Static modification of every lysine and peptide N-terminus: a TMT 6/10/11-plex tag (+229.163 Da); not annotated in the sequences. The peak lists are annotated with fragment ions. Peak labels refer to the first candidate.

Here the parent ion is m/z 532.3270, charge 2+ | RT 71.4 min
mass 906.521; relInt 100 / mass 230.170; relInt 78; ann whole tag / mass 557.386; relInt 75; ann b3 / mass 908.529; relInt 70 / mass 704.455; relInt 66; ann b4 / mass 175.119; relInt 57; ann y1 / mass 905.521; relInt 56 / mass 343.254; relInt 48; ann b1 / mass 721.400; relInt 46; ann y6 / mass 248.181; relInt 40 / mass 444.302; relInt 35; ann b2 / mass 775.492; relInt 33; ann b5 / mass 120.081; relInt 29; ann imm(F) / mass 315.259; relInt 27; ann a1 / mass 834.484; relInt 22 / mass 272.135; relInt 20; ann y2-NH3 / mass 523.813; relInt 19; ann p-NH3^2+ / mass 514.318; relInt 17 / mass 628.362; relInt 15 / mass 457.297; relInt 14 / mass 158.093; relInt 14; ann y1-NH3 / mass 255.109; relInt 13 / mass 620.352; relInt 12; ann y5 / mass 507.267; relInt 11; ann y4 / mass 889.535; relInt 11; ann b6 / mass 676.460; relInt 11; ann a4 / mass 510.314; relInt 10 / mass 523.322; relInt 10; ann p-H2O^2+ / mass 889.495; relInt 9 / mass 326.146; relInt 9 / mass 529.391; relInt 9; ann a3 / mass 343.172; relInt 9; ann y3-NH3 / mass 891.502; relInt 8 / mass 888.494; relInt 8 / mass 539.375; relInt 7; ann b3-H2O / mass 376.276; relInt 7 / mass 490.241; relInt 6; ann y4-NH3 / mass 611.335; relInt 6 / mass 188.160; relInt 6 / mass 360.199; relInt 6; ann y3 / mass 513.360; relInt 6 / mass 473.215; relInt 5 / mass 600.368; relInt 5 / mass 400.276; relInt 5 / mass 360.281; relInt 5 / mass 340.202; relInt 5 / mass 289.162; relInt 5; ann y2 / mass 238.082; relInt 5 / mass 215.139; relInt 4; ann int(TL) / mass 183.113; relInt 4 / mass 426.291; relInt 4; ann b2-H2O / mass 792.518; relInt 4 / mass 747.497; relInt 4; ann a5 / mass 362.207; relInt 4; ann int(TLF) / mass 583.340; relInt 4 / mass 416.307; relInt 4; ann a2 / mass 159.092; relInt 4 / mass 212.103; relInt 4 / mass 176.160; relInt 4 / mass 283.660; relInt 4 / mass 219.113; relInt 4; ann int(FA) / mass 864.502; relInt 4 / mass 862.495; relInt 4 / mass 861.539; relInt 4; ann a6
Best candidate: LTLFANR (uncertain); or LTLFNAR (outside chance)
These differ by one swap of neighbours.

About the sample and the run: Taxon: Drosophila melanogaster. Experimental condition: run type: fraction series; strain: w1118; material: thorax (skeletal muscle), male; mixed conditions: age 1 week and 8 weeks; fraction: 14. The proteins were cleaved with trypsin. Setup: Orbitrap Fusion, HCD.